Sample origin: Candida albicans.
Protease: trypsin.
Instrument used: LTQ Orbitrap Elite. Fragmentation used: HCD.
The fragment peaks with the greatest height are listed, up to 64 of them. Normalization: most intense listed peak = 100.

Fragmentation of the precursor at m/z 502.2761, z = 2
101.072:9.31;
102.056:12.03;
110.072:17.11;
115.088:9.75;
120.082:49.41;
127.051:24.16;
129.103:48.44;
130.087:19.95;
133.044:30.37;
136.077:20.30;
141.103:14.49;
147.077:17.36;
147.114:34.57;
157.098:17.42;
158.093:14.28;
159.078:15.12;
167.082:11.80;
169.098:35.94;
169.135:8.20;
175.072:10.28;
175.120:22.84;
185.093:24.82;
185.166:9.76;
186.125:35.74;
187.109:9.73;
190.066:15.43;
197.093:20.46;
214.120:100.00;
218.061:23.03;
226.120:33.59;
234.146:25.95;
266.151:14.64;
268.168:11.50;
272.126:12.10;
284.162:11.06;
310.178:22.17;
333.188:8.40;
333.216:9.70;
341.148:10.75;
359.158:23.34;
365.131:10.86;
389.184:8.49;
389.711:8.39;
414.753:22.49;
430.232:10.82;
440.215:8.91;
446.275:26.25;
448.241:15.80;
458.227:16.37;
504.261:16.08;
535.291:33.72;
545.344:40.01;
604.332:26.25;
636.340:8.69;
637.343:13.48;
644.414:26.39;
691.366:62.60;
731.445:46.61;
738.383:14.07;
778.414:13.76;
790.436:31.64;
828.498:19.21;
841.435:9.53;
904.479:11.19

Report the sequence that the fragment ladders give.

For the precursor at m/z 502.2761 in charge state 2+, the neutral mass is 1002.538 Da.

y series read C-terminus first; origin at water plus a proton (19.018):
y1 147.114: +128.096 = K
y2 234.146: +87.032 = S
y3 333.216: +99.070 = V
y4 448.241: +115.025 = D
y ion 604.332: +156.091 = tentatively R, or G + V, order unknown
y ion 691.366: +87.034 = S
y ion 790.436: +99.070 = V
y ion 904.479: +114.043 = N
What remains between the final y ion and the whole peptide (MH+)? 99.07 = V

Result: VNVS{156.091}DVSK, incomplete where a mass is shown.

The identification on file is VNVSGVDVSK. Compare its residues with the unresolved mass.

The gap of 156.091 is GV, calculated 156.090.
Its calculated mass is 1002.535 Da, and the precursor gives 1002.538.

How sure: 99%
Explained peaks: y(1) 147.114, y(2) 234.146, y(3) 333.216, y(4) 448.241, y(6) 604.332, y(7) 691.366, y(8) 790.436, y(9) 904.479, b(2) 214.120, y(1)-H2O 129.103, y(1)-NH3 130.087, y(4)-H2O 430.232, b(2)-NH3 197.093, b(5)-NH3 440.215, a(2) 186.125, internal GVD 272.126, internal SGVD 359.158